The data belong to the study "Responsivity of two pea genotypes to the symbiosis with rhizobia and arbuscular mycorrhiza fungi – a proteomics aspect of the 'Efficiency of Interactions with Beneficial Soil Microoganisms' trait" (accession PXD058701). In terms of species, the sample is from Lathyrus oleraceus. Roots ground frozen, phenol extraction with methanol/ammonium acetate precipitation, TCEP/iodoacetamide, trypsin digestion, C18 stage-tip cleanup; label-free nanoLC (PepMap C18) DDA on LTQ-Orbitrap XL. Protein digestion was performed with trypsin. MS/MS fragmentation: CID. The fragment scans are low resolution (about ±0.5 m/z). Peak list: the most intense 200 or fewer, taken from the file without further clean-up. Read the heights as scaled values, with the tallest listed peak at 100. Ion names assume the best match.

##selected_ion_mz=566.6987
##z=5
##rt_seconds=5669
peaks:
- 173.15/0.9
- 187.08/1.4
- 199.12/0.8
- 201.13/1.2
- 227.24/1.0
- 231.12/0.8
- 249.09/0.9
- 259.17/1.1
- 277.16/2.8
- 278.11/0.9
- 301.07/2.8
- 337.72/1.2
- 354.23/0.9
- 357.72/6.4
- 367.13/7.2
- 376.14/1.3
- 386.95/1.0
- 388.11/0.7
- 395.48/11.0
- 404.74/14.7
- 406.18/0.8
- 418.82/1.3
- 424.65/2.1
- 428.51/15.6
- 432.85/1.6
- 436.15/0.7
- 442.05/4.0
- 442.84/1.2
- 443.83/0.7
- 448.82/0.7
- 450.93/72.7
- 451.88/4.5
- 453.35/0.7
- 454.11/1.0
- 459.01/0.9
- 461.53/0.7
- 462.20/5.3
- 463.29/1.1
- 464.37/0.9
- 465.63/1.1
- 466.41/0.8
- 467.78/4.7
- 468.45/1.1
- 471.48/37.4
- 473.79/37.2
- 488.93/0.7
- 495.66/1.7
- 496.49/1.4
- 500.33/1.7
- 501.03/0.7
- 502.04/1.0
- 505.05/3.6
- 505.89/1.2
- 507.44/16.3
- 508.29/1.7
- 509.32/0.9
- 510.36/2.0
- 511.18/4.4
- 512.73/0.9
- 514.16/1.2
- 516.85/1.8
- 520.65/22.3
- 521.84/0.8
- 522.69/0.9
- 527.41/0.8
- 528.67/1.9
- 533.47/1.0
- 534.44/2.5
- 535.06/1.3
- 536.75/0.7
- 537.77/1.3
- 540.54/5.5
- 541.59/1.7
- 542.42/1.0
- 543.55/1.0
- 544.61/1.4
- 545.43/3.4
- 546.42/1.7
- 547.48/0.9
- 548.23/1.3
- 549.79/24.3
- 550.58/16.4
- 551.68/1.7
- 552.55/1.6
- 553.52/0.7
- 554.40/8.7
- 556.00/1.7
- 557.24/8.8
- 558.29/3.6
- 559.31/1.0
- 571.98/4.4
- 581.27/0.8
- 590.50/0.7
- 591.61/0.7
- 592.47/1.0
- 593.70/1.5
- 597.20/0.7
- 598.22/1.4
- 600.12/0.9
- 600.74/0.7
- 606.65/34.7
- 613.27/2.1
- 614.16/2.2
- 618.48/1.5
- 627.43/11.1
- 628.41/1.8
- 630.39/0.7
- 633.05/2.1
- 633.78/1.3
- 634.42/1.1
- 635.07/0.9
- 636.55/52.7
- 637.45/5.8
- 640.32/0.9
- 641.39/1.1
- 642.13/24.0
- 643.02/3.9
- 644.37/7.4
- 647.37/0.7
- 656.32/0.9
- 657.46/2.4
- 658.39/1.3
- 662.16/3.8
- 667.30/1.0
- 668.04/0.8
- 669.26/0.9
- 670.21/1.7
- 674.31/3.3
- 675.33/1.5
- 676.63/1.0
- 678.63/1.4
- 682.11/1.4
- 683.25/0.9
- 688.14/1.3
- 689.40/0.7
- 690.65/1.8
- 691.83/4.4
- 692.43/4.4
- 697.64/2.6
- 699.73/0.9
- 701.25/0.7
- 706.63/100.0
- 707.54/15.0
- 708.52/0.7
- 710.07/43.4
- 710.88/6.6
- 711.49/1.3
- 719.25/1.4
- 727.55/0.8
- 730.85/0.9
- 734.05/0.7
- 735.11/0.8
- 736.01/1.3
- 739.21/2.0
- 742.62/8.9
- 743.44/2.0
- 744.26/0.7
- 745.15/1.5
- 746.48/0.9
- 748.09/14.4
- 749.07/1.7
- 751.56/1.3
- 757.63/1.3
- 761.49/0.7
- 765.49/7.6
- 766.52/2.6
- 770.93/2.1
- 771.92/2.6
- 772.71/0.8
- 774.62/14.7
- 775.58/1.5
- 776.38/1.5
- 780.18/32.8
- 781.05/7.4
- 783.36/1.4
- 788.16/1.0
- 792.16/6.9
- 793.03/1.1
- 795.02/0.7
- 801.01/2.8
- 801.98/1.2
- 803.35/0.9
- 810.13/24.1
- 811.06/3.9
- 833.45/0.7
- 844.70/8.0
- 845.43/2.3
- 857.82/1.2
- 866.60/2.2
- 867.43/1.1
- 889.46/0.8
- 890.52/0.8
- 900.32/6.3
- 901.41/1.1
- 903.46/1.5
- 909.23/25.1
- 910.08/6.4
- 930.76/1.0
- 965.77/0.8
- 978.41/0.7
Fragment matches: 545.43 -> y4, 674.31 -> y5, 450.93 -> y7²⁺, 507.44 -> y8²⁺, 636.55 -> y10²⁺, 710.07 -> y11²⁺, 774.62 -> y12²⁺, 810.13 -> y13²⁺, 866.60 -> y14²⁺, 549.79 -> b10²⁺, 642.13 -> b12²⁺, 428.51 -> b12³⁺, 706.63 -> b13²⁺, 471.48 -> b13³⁺, 780.18 -> b14²⁺, 520.65 -> b14³⁺, 844.70 -> b15²⁺, 909.23 -> b16²⁺, 606.65 -> b11²⁺ or b16³⁺, 546.42 -> y4 M+1, 675.33 -> y5 M+1
Sequence: GKGILQHHQVIAEFEEIPEENRQK
Est. probability: 99%
Other contenders: -
PTMs: none
Molecular formula: C124H197N37O39
Share of listed intensity explained: 55%
Bonds covered: 10 of 23
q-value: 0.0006